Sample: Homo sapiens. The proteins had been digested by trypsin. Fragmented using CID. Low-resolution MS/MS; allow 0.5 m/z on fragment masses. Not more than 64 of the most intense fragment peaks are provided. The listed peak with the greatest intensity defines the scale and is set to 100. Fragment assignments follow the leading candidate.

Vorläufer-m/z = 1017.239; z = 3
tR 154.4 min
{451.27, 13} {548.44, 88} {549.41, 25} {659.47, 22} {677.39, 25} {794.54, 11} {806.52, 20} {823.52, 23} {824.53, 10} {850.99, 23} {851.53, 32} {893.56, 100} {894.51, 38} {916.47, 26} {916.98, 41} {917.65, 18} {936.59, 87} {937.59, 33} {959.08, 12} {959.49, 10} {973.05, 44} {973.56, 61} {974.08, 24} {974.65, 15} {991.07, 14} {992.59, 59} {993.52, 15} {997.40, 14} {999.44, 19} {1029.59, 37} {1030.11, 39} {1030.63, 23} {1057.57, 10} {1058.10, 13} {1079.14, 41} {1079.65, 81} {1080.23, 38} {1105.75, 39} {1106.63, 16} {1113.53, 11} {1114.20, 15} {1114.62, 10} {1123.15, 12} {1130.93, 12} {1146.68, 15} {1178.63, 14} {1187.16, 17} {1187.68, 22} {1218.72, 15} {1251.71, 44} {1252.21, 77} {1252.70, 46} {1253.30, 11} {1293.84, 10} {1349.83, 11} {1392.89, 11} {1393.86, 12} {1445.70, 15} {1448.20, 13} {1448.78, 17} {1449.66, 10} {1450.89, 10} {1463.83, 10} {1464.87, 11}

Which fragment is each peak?
  451.27 y1 +K[TMTpro]
  548.44 y2 +P
  677.39 y3 +E
  806.52 y4 +E
  893.56 y5 +S
  992.59 y6 +V
  1105.75 y7 +L
  1218.72 y8 +L
  1349.83 y9 +M
  1463.83 y10 +N
  1057.57 y16 2+
  823.52 b4
  936.59 b5 +L
  1146.68 b7 +PL
  1293.84 b8 +F
  1392.89 b9 +V
  850.99 b12 2+ +GHN
  916.98 b13 2+ +M
  973.05 b14 2+ +L
  1029.59 b15 2+ +L
  1079.14 b16 2+ +V
  1187.16 b18 2+ +SE
  1251.71 b19 2+ +E
  659.47 y3-H2O
  549.41 y2 13C
  824.53 b4 13C
  894.51 y5 13C
  937.59 b5 13C
  993.52 y6 13C
  1106.63 y7 13C
  1464.87 y10 13C

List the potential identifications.
[TMTpro]-YQNLLPLFVGHNMLLVSEEPK[TMTpro] (high, 99%)

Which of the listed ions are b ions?
b4, b5, b7, b8, b9, b12, b13, b14, b15, b16, b18 and b19.

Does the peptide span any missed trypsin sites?
Missed sites: 0.

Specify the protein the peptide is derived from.
Large ribosomal subunit protein uL10m (MRPL10, Q7Z7H8), residues 140 to 160.